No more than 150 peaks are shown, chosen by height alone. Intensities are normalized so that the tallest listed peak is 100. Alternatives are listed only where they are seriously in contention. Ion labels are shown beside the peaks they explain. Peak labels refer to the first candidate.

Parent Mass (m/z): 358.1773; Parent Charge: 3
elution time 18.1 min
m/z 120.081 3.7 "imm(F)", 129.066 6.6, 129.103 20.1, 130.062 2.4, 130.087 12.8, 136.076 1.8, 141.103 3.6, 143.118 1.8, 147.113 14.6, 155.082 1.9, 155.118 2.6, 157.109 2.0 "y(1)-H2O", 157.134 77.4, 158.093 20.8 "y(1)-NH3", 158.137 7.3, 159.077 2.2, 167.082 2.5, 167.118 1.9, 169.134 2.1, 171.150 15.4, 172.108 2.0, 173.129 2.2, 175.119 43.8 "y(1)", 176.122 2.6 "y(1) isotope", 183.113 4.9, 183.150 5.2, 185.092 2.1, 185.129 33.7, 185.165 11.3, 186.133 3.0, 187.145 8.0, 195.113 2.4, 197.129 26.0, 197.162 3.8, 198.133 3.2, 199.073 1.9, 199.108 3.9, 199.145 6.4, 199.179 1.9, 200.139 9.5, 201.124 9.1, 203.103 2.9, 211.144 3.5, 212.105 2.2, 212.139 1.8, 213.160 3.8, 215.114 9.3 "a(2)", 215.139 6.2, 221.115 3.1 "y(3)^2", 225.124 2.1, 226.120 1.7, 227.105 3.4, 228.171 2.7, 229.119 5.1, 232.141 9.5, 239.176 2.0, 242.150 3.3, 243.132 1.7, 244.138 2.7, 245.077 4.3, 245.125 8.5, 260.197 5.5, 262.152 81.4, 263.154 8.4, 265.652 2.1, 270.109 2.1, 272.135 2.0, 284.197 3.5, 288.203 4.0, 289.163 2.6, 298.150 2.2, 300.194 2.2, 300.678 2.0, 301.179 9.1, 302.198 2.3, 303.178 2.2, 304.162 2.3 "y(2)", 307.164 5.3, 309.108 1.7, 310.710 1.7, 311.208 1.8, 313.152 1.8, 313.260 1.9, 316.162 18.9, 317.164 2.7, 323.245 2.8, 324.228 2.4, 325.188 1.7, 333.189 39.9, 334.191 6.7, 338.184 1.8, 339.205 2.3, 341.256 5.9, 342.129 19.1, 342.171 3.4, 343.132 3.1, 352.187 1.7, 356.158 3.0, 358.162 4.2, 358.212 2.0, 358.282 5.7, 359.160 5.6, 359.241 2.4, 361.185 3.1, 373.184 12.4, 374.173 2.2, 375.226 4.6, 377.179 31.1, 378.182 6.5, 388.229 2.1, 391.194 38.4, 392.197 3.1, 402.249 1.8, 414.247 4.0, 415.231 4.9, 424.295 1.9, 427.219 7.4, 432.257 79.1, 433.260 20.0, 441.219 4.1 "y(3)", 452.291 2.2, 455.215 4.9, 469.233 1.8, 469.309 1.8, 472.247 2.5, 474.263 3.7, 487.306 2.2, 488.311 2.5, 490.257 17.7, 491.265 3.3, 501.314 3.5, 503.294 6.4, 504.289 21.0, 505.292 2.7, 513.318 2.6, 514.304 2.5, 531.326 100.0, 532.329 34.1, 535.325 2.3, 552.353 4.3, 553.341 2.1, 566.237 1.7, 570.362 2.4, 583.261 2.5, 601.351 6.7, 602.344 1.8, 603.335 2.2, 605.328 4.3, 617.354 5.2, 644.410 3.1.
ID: QNFEIHER
Confidence: moderate, 80%
Next best: none
Neutral mass: 1071.510 Da
Probably mixed in: ALVVTGR [z=2] - 185.13 = b(2), 232.14 = y(2), 284.20 = b(3), 333.19 = y(3), 432.26 = y(4), 531.33 = y(5), 644.41 = y(6)

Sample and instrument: Sampled organism(s): Moorella thermoacetica ATCC 39073. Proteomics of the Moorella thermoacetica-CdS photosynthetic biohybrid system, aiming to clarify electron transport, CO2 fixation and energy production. Experimental condition: strain: ATCC 39073. enzyme=trypsin. Fragment spectra were generated by HCD and measured on Orbitrap Fusion Lumos.